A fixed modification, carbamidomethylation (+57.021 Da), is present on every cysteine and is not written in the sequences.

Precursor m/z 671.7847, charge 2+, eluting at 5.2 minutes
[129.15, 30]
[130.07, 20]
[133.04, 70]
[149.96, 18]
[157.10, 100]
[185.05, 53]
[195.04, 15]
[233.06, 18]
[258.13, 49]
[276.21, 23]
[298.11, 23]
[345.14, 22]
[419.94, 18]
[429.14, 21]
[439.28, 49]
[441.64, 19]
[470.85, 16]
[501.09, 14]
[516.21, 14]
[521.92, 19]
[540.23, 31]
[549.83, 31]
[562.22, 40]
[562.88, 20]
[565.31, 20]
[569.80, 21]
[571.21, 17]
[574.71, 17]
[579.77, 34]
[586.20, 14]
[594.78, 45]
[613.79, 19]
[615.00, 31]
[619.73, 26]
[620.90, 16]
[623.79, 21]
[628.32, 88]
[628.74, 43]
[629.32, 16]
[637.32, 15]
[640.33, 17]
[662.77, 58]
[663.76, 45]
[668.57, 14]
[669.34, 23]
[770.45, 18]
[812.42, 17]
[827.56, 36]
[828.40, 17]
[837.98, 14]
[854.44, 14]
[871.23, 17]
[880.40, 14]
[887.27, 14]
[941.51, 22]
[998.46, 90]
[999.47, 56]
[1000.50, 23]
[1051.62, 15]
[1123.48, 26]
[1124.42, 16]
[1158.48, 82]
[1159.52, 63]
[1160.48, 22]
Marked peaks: [(129.15, "y1-H2O"), (157.10, "a2"), (185.05, "b2"), (258.13, "y2-H2O"), (276.21, "y2"), (345.14, "b3"), (439.28, "y3"), (516.21, "b5"), (540.23, "y4"), (579.77, "y10^2"), (628.32, "y11^2"), (662.77, "p-H2O^2"), (669.34, "y5"), (770.45, "y6"), (827.56, "y7"), (828.40, "y7 13C"), (887.27, "b9-NH3"), (941.51, "y8"), (998.46, "y9"), (999.47, "y9 13C"), (1158.48, "y10"), (1159.52, "y10 13C")]
Matches:
1. SPCGNGTETYEK: high
Modifications: only the fixed ones
Precursor error: +3.1 ppm
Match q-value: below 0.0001
Protein match: Small ribosomal subunit protein uS10 (rps10, A9A3J7)
Protein positions: 53-64
Order not fixed by the main ion series: E11-K12

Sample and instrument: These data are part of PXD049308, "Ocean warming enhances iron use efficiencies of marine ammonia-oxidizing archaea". This sample is of Nitrosopumilus maritimus SCM1 origin. The study asks how growth temperature and iron availability interact to shape iron requirements and iron use efficiency in the marine ammonia-oxidizing archaeon Nitrosopumilus maritimus SCM1. Cultures were grown at 23, 27 and 32 °C under low-iron (250 nM) and high-iron (1.25 µM) conditions, and whole-cell proteomes were compared. Sample conditions: strain: SCM1; material: whole cells; medium: trace metal clean medium with 1 mM ammonia. The sample was digested using trypsin. The mass spectrometer used for acquisition was Orbitrap Fusion. Fragment tolerance: 0.5 m/z.